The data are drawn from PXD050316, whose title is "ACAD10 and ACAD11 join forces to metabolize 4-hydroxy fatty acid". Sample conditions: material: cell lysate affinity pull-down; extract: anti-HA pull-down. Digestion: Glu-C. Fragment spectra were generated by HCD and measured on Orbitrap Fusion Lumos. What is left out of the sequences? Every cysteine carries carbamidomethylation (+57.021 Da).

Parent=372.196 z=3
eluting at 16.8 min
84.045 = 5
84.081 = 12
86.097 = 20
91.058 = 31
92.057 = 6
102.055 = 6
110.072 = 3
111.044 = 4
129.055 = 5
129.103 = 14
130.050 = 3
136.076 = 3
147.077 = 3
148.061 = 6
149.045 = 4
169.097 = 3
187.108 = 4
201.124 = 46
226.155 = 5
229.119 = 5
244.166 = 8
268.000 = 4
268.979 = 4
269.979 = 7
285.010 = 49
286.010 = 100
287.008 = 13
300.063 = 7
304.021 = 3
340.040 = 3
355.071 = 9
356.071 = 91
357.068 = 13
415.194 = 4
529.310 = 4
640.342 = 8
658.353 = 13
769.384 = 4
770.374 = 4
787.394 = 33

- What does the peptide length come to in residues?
  9 amino acid residues.

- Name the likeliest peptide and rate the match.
  VDIEERPKE
Probability correct: 99%

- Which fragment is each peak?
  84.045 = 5 immonium E-H2O
84.081 = 12 immonium K-NH3
86.097 = 20 immonium L/I
91.058 = 31 ?
92.057 = 6 ?
102.055 = 6 immonium E
110.072 = 3 ?
111.044 = 4 ?
129.055 = 5 ?
129.103 = 14 ?
130.050 = 3 y1-H2O
136.076 = 3 ?
147.077 = 3 ?
148.061 = 6 y1
149.045 = 4 ?
169.097 = 3 ?
187.108 = 4 y3²⁺
201.124 = 46 ?
226.155 = 5 ?
229.119 = 5 ?
244.166 = 8 ?
268.000 = 4 ?
268.979 = 4 ?
269.979 = 7 ?
285.010 = 49 ?
286.010 = 100 ?
287.008 = 13 ?
300.063 = 7 ?
304.021 = 3 ?
340.040 = 3 ?
355.071 = 9 ?
356.071 = 91 ?
357.068 = 13 ?
415.194 = 4 ?
529.310 = 4 y4
640.342 = 8 y5-H2O
658.353 = 13 y5
769.384 = 4 y6-H2O
770.374 = 4 y6-NH3
787.394 = 33 y6

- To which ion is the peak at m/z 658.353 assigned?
  The signal at m/z 658.353 corresponds to y5, namely the last 5 residues (ERPKE), charge 1+.

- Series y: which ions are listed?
  y1, y3, y4, y5 and y6.

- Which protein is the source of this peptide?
  Nucleolar protein 16 (NOP16, Q9Y3C1), residues 78 to 86.

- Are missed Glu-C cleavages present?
  Yes, 2; the enzyme did not cut after E4 and E5.